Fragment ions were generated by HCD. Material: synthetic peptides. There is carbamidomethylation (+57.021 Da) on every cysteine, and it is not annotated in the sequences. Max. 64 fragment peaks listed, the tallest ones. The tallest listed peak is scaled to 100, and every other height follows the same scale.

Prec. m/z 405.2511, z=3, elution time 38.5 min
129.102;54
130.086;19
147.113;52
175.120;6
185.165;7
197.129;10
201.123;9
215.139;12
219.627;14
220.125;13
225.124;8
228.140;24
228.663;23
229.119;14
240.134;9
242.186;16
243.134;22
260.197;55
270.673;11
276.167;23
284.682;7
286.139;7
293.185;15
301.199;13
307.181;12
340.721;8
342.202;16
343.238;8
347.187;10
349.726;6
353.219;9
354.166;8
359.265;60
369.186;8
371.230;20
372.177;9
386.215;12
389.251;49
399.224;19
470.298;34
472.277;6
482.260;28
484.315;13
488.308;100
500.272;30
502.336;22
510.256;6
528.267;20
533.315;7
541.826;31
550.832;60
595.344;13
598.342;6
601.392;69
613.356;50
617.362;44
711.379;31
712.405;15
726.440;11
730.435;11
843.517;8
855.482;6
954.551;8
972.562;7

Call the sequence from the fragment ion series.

Precursor neutral mass is 1212.731 Da (m/z 405.2511, charge state 3+).

The y series is read from the C-terminus and starts from water plus a proton (19.018):
y1 147.113: +128.095 = K
y2 260.197: +113.084 = L/I
y3 359.265: +99.068 = V
y4 488.308: +129.043 = E
y5 601.392: +113.084 = L/I
y6 730.435: +129.043 = E
y7 843.517: +113.082 = L/I
y8 972.562: +129.045 = E
End of the y ladder to MH+: 241.18 = a gap, perhaps K + L/I

Here is the b series, read from the N-terminus and starting from a proton (1.007):
b2 242.186: +241.179 = a gap, perhaps K + L/I
b3 371.230: +129.044 = E
b4 484.315: +113.085 = L/I
b5 613.356: +129.041 = E
b6 726.440: +113.084 = L/I
b7 855.482: +129.042 = E
b8 954.551: +99.069 = V
Gap between the last b ion and the whole peptide (MH+, less water): 241.18 = a gap, perhaps K + L/I

Sequence with mass gaps: <241.179>ELELEVLK. I and L are not distinguished.

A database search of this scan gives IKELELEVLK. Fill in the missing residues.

241.179: IK, 241.179 by calculation
Calculated mass 1212.733 Da; observed 1212.731 Da.

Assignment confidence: secure, 99%
Annotation: y4 at 488.308, y5 at 601.392, y9 2+ at 550.832, y3 at 359.265, y2 at 260.197, y1-H2O at 129.102, y1 at 147.113, b5 at 613.356, y4-H2O at 470.298, y9-H2O 2+ at 541.826, KELE internal at 500.272, EL internal at 243.134, b3 at 371.230, y1-NH3 at 130.086, LEV internal at 342.202, b2 at 242.186, EV internal at 229.119, y5 2+ at 301.199, b5-H2O at 595.344, b4 at 484.315, EL-CO internal at 215.139, b5 2+ at 307.181, b6 at 726.440, y6 at 730.435, b3-H2O at 353.219, EV-CO internal at 201.123, ELE internal at 372.177, b8 at 954.551, a3 at 343.238, EL-H2O internal at 225.124, y7 at 843.517, ELE-H2O internal at 354.166, y8 at 972.562, b7 at 855.482